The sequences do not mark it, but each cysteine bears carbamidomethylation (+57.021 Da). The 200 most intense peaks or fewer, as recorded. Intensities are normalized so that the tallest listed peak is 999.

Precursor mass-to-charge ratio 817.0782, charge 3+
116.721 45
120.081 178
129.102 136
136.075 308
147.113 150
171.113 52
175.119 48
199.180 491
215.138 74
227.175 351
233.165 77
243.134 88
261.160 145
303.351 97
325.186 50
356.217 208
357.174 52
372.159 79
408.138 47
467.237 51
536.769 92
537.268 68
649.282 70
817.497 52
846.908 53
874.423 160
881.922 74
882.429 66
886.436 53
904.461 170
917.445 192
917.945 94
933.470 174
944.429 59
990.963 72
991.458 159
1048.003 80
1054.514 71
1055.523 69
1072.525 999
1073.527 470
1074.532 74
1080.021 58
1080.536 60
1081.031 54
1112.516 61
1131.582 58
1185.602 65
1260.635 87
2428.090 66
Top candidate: ILELM[Oxidation]AAVDEYIPTPERDTEK 90%
Mods: oxidation on M5
Calculated monoisotopic mass: 2448.2094 Da
Precursor error: +1.4 ppm
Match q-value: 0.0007
Source protein: Elongation factor Tu (tuf, B9L7I8)
Precursor neutral mass: 2448.213 Da
Order not shown by the fragments: A7-Y11, P13-T14, P15-E20
Matched peaks: y9 = 1072.525, a2 = 199.180, y9+i = 1073.527, b2 = 227.175, imm. Y = 136.075, b3 = 356.217, y16^2 = 917.445, y7 = 874.423, y17^2+i = 991.458, y1 = 147.113, y1-H2O = 129.102, y16^2+i = 917.945, y9^2 = 536.769, int. LE = 243.134, int. LE-CO = 215.138, y9+2i = 1074.532, y15^2 = 881.922, y17^2 = 990.963, y9-H2O = 1054.514, y9-H2O+i = 1055.523, y9^2+i = 537.268, y15^2+i = 882.429, y10 = 1185.602, int. AV = 171.113, int. AAVD = 357.174, int. DEY = 408.138

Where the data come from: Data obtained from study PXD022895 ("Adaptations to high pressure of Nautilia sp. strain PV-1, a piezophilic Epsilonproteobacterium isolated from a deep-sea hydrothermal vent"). Sample from Nautilia sp. PV-1. The peptides result from digestion with trypsin. The measurements were made on Q Exactive HF.